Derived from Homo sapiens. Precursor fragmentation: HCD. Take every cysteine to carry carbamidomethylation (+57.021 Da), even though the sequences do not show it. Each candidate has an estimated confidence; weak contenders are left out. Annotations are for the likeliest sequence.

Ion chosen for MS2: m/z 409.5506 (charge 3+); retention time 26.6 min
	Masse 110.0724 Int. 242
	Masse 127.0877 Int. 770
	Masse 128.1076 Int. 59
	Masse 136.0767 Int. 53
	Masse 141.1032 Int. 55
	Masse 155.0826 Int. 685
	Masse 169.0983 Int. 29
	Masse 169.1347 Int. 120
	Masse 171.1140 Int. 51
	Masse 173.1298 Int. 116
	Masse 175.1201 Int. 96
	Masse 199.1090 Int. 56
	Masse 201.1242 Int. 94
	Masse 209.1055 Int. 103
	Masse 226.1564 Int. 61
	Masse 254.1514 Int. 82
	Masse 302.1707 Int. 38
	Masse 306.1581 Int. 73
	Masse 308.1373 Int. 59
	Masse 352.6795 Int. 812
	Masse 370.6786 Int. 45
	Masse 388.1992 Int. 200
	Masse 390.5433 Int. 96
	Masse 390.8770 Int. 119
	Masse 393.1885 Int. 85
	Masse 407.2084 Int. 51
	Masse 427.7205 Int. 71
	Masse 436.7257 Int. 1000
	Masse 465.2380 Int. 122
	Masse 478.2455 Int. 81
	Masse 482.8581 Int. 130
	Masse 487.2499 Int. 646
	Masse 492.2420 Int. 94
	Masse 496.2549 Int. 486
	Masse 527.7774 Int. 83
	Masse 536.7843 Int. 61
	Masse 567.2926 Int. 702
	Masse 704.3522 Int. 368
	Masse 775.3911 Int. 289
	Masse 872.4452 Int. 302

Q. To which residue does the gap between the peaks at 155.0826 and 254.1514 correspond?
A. The difference is 99.0688, which corresponds to valine (V), residue mass 99.0684.

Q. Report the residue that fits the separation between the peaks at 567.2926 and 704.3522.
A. The match is histidine (H): gap 137.0596, residue mass 137.0589.

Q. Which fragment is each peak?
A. imm. H at 110.0724; a2 at 127.0877; imm. Y at 136.0767; int. PA-CO at 141.1032; b2 at 155.0826; int. PA at 169.0983; int. TP-CO at 171.1140; int. VT-CO at 173.1298; y1 at 175.1201; int. TP at 199.1090; int. VT at 201.1242; int. AH at 209.1055; a3 at 226.1564; b3 at 254.1514; int. PAH at 306.1581; y6++ at 352.6795; y7++ at 388.1992; y11+++ at 390.5433; y11+++ isotope at 390.8770; int. TPAH at 407.2084; y8-H2O++ at 427.7205; y8++ at 436.7257; y4-H2O at 478.2455; y9++ at 487.2499; y4 at 496.2549; y10-H2O++ at 527.7774; y10++ at 536.7843; y5 at 567.2926; y6 at 704.3522; y7 at 775.3911; y8 at 872.4452

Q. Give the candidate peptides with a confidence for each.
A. GPVTPAHAGTYR, probability 99%